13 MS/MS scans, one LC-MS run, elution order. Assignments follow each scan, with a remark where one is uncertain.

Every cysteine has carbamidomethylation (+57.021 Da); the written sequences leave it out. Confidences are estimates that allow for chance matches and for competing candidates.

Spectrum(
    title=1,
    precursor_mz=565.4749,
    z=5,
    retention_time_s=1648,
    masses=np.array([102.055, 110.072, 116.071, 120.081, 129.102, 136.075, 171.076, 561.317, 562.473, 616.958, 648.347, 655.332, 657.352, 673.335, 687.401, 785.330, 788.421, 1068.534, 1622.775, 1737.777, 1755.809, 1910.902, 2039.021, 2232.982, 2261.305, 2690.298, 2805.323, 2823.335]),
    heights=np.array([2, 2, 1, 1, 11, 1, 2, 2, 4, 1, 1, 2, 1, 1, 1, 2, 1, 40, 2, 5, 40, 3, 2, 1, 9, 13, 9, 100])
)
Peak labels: 785.330 -> y6; 1755.809 -> y14; 1068.534 -> b9; 1910.902 -> b16; 2039.021 -> b17 +K; 2690.298 -> b22; 2823.335 -> precursor; 102.055 -> immonium E; 110.072 -> immonium H
Shortlist:
* GMRNQIRPDVRQDESQKWRHGDD	0.60

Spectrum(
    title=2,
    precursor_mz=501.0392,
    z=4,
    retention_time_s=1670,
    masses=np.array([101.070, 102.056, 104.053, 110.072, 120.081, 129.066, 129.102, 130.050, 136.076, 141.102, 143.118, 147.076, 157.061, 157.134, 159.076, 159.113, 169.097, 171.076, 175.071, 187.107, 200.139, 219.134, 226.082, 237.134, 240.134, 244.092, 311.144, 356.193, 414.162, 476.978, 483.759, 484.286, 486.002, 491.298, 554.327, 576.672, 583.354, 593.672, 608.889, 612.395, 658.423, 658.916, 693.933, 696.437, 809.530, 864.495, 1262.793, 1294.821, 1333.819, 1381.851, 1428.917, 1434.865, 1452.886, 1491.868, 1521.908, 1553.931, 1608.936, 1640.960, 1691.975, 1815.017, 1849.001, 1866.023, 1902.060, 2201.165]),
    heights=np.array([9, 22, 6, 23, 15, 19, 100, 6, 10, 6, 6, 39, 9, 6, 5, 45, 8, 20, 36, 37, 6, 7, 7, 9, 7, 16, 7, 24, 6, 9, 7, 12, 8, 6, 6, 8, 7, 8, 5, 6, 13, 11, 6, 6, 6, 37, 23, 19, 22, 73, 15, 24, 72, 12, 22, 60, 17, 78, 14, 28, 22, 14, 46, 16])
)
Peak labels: 219.134 -> y2 +VT; 356.193 -> y3 +H; 484.286 -> y4 +K; 583.354 -> y5 +V; 696.437 -> y6 +I; 809.530 -> y7 +I; 612.395 -> y11++; 1294.821 -> y12 +A; 1381.851 -> y13 +S; 1452.886 -> y14 +A; 1553.931 -> y15 +T; 1640.960 -> y16 +S; 864.495 -> y17++ +S; 576.672 -> y17+++; 1815.017 -> y18 +S; 1902.060 -> y19 +S; 187.107 -> b2 +VS; 102.056 -> y1-H2O; 1434.865 -> y14-H2O; 169.097 -> b2-H2O; 159.113 -> a2; 147.076 -> internal-SS-CO; 157.061 -> internal-SS-H2O; 159.076 -> internal-AS; 175.071 -> internal-SS; 200.139 -> internal-AK; 237.134 -> internal-HV; 110.072 -> immonium H
Shortlist:
* VSSSSTASASAKKIIVKHVT	0.99
Backbone bonds with an ion: 15 of 19
Protein: Hydroxyacyl-coenzyme A dehydrogenase, mitochondrial (HADH, Q16836)

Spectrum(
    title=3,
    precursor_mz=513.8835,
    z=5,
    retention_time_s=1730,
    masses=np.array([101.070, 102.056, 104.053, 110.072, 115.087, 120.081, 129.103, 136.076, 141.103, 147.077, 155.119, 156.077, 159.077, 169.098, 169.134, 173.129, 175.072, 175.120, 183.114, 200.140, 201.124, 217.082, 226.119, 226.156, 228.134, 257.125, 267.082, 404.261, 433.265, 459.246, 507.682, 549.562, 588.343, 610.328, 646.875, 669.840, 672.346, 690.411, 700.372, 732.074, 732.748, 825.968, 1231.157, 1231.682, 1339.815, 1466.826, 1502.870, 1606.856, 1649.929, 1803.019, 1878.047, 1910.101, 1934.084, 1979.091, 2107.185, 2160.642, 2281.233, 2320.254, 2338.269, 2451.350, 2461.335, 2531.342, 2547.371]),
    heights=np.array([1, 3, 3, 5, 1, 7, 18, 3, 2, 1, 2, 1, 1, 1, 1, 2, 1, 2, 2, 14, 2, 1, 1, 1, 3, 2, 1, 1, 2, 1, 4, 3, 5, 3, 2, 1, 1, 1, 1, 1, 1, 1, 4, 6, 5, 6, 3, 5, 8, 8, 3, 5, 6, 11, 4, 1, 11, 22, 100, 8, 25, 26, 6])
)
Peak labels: 175.120 -> y1 +R; 404.261 -> y9+++; 1339.815 -> y10 +E; 1502.870 -> y11 +Y; 1649.929 -> y12 +F; 588.343 -> y13+++ +L; 1878.047 -> y14 +D; 1979.091 -> y15 +T; 2107.185 -> y16 +K; 732.074 -> y17+++ +S; 2281.233 -> y18 +S; 2338.269 -> y19 +G; 2451.350 -> y20 +L; 228.134 -> b2 +NL; 2320.254 -> y19-H2O; 200.140 -> a2; 147.077 -> internal-SS-CO; 175.072 -> internal-SS; 217.082 -> internal-TD; 102.056 -> immonium E; 120.081 -> immonium F; 136.076 -> immonium Y
Shortlist:
* NLGSSKTDLFYERKKYGFKKR	0.99
Backbone bonds with an ion: 13 of 20
Protein: PHD finger-like domain-containing protein 5A (PHF5A, Q7RTV0)

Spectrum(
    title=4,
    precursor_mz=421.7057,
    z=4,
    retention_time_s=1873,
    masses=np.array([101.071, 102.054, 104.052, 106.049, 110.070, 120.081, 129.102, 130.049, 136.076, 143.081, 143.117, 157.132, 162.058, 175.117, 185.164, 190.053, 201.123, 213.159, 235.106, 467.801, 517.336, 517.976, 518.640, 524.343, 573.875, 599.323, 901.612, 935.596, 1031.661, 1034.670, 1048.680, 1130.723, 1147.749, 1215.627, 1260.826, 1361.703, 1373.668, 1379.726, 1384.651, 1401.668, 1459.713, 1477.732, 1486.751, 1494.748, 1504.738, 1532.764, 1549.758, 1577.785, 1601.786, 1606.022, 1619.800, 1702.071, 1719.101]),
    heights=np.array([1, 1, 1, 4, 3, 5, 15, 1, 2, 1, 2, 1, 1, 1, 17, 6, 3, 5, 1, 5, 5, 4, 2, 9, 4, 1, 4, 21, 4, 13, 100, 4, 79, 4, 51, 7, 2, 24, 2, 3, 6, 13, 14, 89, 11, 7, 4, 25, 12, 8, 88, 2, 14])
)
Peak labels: 106.049 -> y1 +S; 599.323 -> y5; 1379.726 -> y11; 1494.748 -> y12 +D; 190.053 -> b1 +(+42.01)-M(+15.99); 201.123 -> y2-H2O; 1215.627 -> y10-NH3; 1361.703 -> y11-H2O; 1477.732 -> y12-NH3; 1401.668 -> b11-CH4SO; 162.058 -> a1; 104.052 -> immonium M; 110.070 -> immonium H; 120.081 -> immonium F
Shortlist:
* (+42.01)-M(+15.99)DFSRRSFHRSLS	0.90
Backbone bonds with an ion: 4 of 12
Protein: Keratin, type I cytoskeletal 20 (KRT20, P35900)

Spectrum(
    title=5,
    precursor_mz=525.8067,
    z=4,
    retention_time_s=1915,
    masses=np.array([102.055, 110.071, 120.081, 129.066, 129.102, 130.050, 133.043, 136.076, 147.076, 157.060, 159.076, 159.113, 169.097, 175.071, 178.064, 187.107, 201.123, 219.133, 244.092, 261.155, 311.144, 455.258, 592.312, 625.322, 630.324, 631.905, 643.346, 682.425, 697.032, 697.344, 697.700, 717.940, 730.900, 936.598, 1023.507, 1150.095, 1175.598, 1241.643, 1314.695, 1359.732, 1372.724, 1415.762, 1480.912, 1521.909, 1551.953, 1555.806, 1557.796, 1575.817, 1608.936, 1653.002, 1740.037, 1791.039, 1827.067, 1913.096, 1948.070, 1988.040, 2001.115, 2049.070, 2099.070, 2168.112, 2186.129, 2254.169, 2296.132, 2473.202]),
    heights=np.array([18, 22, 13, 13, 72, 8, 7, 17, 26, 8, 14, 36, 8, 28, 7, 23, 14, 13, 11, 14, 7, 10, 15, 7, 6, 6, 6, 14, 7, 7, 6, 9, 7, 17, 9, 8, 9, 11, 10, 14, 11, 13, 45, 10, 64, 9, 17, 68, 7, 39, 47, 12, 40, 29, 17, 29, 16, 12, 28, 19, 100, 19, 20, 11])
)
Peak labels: 219.133 -> y2 +TV; 455.258 -> y4 +HV; 682.425 -> y6 +VK; 1480.912 -> y14; 1551.953 -> y15 +A; 1653.002 -> y16 +T; 1740.037 -> y17 +S; 1827.067 -> y18 +S; 2001.115 -> y20 +SS; 187.107 -> b2 +VS; 201.123 -> y2-H2O; 169.097 -> b2-H2O; 1175.598 -> b13-NH3; 159.113 -> a2; 110.071 -> immonium H
Shortlist:
* VSSSSTASASAKKIIVKHVTV	0.99
Backbone bonds with an ion: 10 of 20
Protein: Hydroxyacyl-coenzyme A dehydrogenase, mitochondrial (HADH, Q16836)

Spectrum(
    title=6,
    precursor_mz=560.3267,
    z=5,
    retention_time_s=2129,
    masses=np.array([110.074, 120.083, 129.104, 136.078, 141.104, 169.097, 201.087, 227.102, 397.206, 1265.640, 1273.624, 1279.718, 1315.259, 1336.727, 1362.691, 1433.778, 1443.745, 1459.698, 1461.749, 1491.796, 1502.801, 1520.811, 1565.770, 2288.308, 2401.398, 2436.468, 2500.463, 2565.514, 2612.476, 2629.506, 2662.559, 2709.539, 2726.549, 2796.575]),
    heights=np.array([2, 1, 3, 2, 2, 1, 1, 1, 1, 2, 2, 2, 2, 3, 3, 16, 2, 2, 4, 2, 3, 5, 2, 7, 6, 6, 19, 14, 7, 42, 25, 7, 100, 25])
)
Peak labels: 2288.308 -> y19; 2401.398 -> y20 +L; 2500.463 -> y21 +V; 2629.506 -> y22 +E; 1315.259 -> y22++; 2726.549 -> y23 +P; 169.097 -> b2 +AP; 397.206 -> b4 +EV; 2436.468 -> y21-CH4SO; 2565.514 -> y22-CH4SO; 2612.476 -> y22-NH3; 2662.559 -> y23-CH4SO; 2709.539 -> y23-NH3; 141.104 -> a2; 227.102 -> internal-PE
Shortlist:
* APEVLPKPRMRGLLARRLRNHM(+15.99)AV	0.30
* APEVLPKPRM(+15.99)RGLLARRLRNHMAV	0.30
The site of the modification is ambiguous.

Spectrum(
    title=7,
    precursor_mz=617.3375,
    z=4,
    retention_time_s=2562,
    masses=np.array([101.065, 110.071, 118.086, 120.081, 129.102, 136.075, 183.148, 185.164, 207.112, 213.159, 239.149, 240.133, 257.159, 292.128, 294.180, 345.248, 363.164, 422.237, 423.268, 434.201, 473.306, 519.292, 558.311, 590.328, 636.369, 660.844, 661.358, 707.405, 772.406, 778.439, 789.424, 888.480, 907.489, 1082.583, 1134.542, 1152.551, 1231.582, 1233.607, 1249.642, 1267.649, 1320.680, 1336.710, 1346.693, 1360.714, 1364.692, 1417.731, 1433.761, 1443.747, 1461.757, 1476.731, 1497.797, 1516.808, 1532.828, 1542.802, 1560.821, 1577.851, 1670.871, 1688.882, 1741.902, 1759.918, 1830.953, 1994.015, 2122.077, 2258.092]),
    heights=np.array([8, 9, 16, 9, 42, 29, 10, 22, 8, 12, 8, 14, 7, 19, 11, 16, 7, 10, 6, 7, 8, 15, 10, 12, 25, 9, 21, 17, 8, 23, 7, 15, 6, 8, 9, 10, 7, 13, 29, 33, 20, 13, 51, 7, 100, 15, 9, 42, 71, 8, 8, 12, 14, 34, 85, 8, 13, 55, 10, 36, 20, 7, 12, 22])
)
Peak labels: 118.086 -> y1 +V; 345.248 -> y3 +KV; 473.306 -> y4 +Q; 636.369 -> y5 +Y; 707.405 -> y6 +A; 778.439 -> y7 +A; 213.159 -> b2 +VL; 558.311 -> b5 +AHH; 1267.649 -> b11; 1364.692 -> b12 +P; 1461.757 -> b13 +P; 1560.821 -> b14 +V; 1688.882 -> b15 +Q; 1759.918 -> b16 +A; 1830.953 -> b17 +A; 1994.015 -> b18 +Y; 2122.077 -> b19 +Q; 1249.642 -> b11-H2O; 1346.693 -> b12-H2O; 1443.747 -> b13-H2O; 1542.802 -> b14-H2O; 772.406 -> b14-NH3++; 1670.871 -> b15-H2O; 1741.902 -> b16-H2O; 185.164 -> a2; 1336.710 -> a12; 1433.761 -> a13; 1532.828 -> a14; 257.159 -> internal-QK; 292.128 -> internal-YQ; 294.180 -> internal-PPV; 363.164 -> internal-AYQ; 422.237 -> internal-PPVQ; 434.201 -> internal-QAAY; 519.292 -> internal-YQKV; 110.071 -> immonium H; 120.081 -> immonium F; 136.075 -> immonium Y
Shortlist:
* VLAHHFGKEFTPPVQAAYQKVV	0.99
Backbone bonds with an ion: 12 of 21
Protein: Hemoglobin subunit beta (HBB, P68871)

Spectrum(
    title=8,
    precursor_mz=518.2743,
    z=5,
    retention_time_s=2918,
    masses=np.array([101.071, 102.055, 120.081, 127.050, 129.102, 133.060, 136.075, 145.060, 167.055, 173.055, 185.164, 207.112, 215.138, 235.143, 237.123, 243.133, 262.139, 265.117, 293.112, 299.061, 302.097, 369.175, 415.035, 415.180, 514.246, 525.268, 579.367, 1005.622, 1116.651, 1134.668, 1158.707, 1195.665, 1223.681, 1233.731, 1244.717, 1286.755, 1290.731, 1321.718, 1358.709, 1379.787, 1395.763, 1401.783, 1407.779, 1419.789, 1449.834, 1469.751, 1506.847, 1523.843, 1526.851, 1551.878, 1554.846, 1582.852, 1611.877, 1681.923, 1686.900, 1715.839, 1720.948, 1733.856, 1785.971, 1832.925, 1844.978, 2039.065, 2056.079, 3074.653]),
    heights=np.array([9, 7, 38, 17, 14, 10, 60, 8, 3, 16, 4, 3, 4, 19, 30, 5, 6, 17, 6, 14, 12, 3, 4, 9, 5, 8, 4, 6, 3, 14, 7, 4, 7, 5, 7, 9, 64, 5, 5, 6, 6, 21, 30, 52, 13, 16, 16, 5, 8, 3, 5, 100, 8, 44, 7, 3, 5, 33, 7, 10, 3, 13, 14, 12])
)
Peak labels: 262.139 -> y2 +KD; 1005.622 -> y8; 1134.668 -> y9 +E; 1233.731 -> y10 +V; 1419.789 -> y12 +EG; 1582.852 -> y13 +Y; 1681.923 -> y14 +V; 1844.978 -> y15 +Y; 173.055 -> b2 +GD; 302.097 -> b3 +E; 415.180 -> b4 +L; 514.246 -> b5 +V; 1116.651 -> y9-H2O; 1401.783 -> y12-H2O; 2056.079 -> y17-H2O; 145.060 -> a2; 215.138 -> internal-EL-CO; 237.123 -> internal-TY-CO; 243.133 -> internal-EL; 265.117 -> internal-TY; 293.112 -> internal-YE; 101.071 -> immonium Q; 102.055 -> immonium E; 120.081 -> immonium F; 136.075 -> immonium Y
Shortlist:
* GDELVQTYVYEGVEAKRIFKKD	0.99
Backbone bonds with an ion: 12 of 21
Protein: Fatty acid-binding protein, intestinal (FABP2, P12104)

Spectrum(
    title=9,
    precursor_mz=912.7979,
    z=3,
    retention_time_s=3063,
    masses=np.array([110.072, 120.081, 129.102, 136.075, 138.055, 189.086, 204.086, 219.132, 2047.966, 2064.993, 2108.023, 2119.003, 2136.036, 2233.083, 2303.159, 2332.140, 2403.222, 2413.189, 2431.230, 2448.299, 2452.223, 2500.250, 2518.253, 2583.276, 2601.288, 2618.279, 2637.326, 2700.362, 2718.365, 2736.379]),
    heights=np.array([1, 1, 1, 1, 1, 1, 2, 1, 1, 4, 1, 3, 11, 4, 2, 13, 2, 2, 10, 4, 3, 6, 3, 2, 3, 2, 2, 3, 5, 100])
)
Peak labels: 219.132 -> y2 +TV; 2448.299 -> y22; 2064.993 -> b17; 2136.036 -> b18 +A; 2233.083 -> b19 +P; 2332.140 -> b20 +V; 2431.230 -> b21 +V; 2518.253 -> b22 +S; 2047.966 -> b17-NH3; 2119.003 -> b18-NH3; 2413.189 -> b21-H2O; 2500.250 -> b22-H2O; 2601.288 -> b23-H2O; 2108.023 -> a18; 2403.222 -> a21; 2736.379 -> precursor; 110.072 -> immonium H; 120.081 -> immonium F
Shortlist:
* (+42.01)-MDFSRRSFHRSLSSSLQAPVVSTV	0.90
Backbone bonds with an ion: 7 of 23
Protein: Keratin, type I cytoskeletal 20 (KRT20, P35900)

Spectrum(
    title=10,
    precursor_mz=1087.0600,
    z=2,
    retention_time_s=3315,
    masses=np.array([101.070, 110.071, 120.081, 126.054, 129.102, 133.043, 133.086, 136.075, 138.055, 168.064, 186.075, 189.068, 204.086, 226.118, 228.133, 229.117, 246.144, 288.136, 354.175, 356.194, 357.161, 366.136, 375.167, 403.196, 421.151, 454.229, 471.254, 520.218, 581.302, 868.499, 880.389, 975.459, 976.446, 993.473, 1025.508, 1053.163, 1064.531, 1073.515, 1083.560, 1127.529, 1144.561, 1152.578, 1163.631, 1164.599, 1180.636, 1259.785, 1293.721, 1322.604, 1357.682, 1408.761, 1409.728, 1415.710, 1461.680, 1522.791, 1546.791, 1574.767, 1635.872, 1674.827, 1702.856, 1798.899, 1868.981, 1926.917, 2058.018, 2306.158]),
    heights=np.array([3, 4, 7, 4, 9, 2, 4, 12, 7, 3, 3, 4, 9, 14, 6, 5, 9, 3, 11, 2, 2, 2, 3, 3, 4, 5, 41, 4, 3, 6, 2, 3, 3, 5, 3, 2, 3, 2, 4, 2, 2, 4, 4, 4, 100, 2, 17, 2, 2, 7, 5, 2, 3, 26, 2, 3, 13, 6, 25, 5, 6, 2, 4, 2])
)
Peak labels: 246.144 -> y2 +QV; 471.254 -> y4 +PQ; 868.499 -> y7 +RIQ; 1180.636 -> y10 +PSQ; 1293.721 -> y11 +L; 1408.761 -> y12 +D; 1522.791 -> y13 +N; 1635.872 -> y14 +L; 189.068 -> b2 +GM; 288.136 -> b3 +V; 375.167 -> b4 +S; 880.389 -> b8; 993.473 -> b9 +L; 1702.856 -> b15; 228.133 -> y2-H2O; 229.117 -> y2-NH3; 356.194 -> y3-H2O; 454.229 -> y4-NH3; 357.161 -> b4-H2O; 520.218 -> b5-H2O; 975.459 -> b9-H2O; 976.446 -> b9-NH3; 226.118 -> internal-QP; 354.175 -> internal-QPQ; 101.070 -> immonium Q; 136.075 -> immonium Y
Shortlist:
* GMVSYLNDLPSQRIQPQQV	0.99
Backbone bonds with an ion: 11 of 18
Protein: Peroxisomal acyl-coenzyme A oxidase 1 (ACOX1, Q15067)

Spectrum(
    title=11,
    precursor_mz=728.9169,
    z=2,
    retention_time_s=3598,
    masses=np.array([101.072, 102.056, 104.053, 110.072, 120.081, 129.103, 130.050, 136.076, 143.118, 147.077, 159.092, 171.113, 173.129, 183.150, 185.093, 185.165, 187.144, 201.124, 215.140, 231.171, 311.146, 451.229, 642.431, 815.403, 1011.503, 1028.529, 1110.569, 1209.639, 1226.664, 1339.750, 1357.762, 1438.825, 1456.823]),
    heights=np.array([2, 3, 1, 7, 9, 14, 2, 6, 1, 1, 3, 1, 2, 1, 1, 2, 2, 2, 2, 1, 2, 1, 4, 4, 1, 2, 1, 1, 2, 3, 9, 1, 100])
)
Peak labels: 231.171 -> y2 +LV; 642.431 -> y6; 815.403 -> b7; 1028.529 -> b9 +GR; 1226.664 -> b11 +VV; 1339.750 -> b12 +L; 1011.503 -> b9-NH3; 1110.569 -> b10-NH3; 1209.639 -> b11-NH3; 1456.823 -> precursor; 120.081 -> immonium F
Shortlist:
* (+42.01)-GSPLRFDGRVVLV	0.90
Backbone bonds with an ion: 4 of 12
Protein: Peroxisomal multifunctional enzyme type 2 (HSD17B4, P51659)

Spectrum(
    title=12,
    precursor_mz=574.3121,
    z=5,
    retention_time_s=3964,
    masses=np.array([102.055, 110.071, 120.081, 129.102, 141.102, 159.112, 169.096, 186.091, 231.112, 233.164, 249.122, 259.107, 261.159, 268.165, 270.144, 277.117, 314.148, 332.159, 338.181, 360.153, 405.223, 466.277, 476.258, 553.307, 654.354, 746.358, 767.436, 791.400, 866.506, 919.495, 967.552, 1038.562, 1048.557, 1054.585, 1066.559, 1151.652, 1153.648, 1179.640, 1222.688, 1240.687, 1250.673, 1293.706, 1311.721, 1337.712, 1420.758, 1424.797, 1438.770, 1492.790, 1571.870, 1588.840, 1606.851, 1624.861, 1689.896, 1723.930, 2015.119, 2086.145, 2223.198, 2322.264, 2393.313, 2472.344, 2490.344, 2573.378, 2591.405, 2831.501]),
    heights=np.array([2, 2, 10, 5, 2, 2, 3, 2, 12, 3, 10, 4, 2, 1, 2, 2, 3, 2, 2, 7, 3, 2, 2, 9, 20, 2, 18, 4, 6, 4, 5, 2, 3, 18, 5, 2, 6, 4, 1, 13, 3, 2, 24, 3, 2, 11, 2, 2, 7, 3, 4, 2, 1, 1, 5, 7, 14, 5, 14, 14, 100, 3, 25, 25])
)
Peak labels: 919.495 -> b8; 1066.559 -> b9 +F; 1179.640 -> b10 +L; 654.354 -> b11++ +Q; 767.436 -> b13++ +IL; 2322.264 -> b19; 102.055 -> y1-H2O; 2591.405 -> y21-NH3; 746.358 -> b7-NH3; 1048.557 -> b9-H2O; 1337.712 -> b22-NH3++; 1038.562 -> a9; 1151.652 -> a10; 120.081 -> immonium F
Shortlist:
* TSALRSM(+15.99)RFLQILRMVRMDRRGGT	0.90
Backbone bonds with an ion: 6 of 23
Protein: Potassium voltage-gated channel subfamily KQT member 4 (KCNQ4, P56696)

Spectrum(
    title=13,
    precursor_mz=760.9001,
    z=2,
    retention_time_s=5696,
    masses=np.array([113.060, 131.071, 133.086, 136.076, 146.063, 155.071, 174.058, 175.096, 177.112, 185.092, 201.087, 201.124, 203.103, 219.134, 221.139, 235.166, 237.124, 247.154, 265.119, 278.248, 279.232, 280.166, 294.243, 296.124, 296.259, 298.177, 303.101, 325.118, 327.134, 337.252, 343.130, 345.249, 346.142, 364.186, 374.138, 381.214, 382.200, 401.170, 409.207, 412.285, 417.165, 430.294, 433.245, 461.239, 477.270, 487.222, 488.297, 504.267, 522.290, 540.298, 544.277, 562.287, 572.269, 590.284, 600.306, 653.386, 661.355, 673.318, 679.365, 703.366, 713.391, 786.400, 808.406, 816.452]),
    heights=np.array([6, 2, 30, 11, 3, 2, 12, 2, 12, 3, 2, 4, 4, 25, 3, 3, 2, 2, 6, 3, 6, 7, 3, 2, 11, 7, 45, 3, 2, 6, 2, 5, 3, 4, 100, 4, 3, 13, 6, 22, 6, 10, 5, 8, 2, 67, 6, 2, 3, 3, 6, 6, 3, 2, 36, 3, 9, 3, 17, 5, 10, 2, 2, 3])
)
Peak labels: 219.134 -> y2 +TV; 382.200 -> y3 +Y; 679.365 -> y6 +PSL; 808.406 -> y7 +E; 174.058 -> b1 +(+42.01)-M; 303.101 -> b2 +E; 374.138 -> b3 +A; 487.222 -> b4 +L; 600.306 -> b5 +I; 713.391 -> b6 +L; 201.124 -> y2-H2O; 364.186 -> y3-H2O; 477.270 -> y4-H2O; 661.355 -> y6-H2O; 146.063 -> a1; 346.142 -> a3; 185.092 -> internal-PS; 201.087 -> internal-EA; 237.124 -> internal-YT-CO; 265.119 -> internal-YT; 280.166 -> internal-PSL-H2O; 298.177 -> internal-PSL; 461.239 -> internal-PSLY; 562.287 -> internal-PSLYT; 136.076 -> immonium Y
Shortlist:
* (+42.01)-MEALILEPSLYTV	0.99
Backbone bonds with an ion: 9 of 12
Protein: Coatomer subunit zeta-1 (COPZ1, P61923)

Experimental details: Source species: Homo sapiens. Conditions of this sample: material: jejunum biopsy tissue; extract: peptides, guanidine HCl homogenate, acetonitrile precipitation, HLB solid phase extraction, reduced and alkylated. Note that the peptides were measured with no protease digestion. MS/MS acquired on Q Exactive.